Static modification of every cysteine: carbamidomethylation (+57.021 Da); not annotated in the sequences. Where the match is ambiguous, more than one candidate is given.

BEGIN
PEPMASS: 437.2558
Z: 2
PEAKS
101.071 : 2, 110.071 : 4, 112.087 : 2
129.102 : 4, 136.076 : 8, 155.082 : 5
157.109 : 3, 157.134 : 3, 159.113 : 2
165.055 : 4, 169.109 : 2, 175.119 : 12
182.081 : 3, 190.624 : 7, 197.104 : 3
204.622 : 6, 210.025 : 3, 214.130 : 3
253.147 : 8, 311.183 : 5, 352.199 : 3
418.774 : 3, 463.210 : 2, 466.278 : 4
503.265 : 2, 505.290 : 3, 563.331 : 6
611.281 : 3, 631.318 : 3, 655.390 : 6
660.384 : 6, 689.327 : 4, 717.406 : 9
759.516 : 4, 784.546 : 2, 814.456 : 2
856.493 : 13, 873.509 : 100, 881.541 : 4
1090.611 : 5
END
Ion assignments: 873.509 (parent), 175.119 (y1), 717.406 (y7), 253.147 (b5++), 660.384 (y6), 204.622 (b4++), 563.331 (y5), 311.183 (b3), 466.278 (y4), 197.104 (b2-NH3), 352.199 (y3-NH3), 157.109 (y1-H2O), 214.130 (b2), 505.290 (b5), 112.087 (imm R-NH3)
Possible peptides:
#1 RGPPPPPR | firm, 99%
PTMs: none; Monoisotopic mass: 872.4981 Da; Measured neutral mass: 872.497 Da; Stretches of unproven order: none

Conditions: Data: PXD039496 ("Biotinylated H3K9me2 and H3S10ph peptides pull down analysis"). This sample is of Mus musculus origin. The proteins had been digested by trypsin. Spectrometer: Orbitrap Fusion Lumos. Note that fragments of known charge are reported as if singly charged.